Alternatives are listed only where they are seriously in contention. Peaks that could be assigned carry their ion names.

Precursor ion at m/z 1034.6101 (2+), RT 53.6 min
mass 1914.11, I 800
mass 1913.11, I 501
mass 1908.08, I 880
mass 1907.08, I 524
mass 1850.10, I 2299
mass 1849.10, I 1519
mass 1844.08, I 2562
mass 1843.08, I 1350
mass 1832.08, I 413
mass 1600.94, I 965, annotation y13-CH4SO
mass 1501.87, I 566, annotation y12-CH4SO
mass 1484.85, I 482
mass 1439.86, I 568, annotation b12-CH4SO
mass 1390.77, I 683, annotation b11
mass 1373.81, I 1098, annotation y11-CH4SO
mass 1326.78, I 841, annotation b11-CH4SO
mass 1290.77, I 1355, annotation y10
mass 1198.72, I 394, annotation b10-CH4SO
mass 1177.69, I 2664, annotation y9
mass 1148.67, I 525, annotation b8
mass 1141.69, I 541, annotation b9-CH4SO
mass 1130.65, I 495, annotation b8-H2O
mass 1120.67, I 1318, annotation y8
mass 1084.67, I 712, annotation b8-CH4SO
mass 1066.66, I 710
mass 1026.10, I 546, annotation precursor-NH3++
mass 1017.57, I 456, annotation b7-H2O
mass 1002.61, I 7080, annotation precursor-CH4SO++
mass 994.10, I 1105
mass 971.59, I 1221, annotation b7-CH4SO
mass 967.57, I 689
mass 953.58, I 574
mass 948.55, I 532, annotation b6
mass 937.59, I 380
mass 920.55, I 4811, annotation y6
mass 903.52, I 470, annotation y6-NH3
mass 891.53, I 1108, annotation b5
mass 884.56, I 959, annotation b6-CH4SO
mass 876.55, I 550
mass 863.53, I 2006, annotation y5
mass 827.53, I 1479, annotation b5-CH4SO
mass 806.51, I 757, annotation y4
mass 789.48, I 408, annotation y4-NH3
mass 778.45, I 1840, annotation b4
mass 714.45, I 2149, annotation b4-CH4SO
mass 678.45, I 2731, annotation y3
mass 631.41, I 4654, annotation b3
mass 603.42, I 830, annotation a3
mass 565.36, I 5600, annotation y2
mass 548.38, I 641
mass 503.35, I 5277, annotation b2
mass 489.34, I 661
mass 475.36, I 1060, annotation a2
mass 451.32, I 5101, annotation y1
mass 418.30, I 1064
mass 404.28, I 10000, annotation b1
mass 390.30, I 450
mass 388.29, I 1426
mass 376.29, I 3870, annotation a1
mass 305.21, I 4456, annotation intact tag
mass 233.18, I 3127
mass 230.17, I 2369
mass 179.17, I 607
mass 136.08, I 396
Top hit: [TMTpro]-VVQM[Oxidation]LGSLGGQINK[TMTpro]
Confidence: 99%
Close rivals: none
Molecular formula: C78[13C]14H160N20[15N]4O26S
Calculated monoisotopic mass: 2067.2007 Da
Error: +2.4 ppm
Bonds covered: 12 of 13
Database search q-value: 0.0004
Species: Homo sapiens
Order taken from the database: S7-L8

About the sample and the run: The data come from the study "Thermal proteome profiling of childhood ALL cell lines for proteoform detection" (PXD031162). Taxon: Homo sapiens. Cells heated 3 min at 8 temperatures (41–63 °C), freeze-thaw lysis, soluble fraction digested with Lys-C/trypsin, TMTpro 16-plex labeled (two cell lines per set), HiRIEF fractionation (pI 3-10), nanoLC C18 on Q Exactive HF, DDA top5 HCD. Sample conditions: material: cells; health: childhood B cell precursor acute lymphoblastic leukemia; extract: soluble protein after heat treatment; fraction: 56. The proteins were cleaved with trypsin. Spectra were recorded on Q Exactive HF using HCD fragmentation.